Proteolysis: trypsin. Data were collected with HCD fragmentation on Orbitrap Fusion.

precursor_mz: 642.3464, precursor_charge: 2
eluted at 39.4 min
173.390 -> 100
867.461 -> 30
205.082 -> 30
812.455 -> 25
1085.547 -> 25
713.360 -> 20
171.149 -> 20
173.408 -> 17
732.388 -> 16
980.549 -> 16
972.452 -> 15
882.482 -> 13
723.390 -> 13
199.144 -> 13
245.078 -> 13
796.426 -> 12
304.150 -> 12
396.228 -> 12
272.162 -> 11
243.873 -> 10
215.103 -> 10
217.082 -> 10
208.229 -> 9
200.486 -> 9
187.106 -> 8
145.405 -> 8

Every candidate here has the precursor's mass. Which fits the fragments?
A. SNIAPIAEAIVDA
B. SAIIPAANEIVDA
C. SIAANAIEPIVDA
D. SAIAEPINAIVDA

D - SAIAEPINAIVDA. Matched b and y fragment ions: 5 for A, 5 for B, 5 for C and 7 for D.

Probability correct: 99%
Explained peaks: y2 = 205.082 | y3 = 304.150 | y8 = 812.455 | b3 = 272.162 | b8 = 796.426 | b9 = 867.461 | b10 = 980.549 | int. PINA = 396.228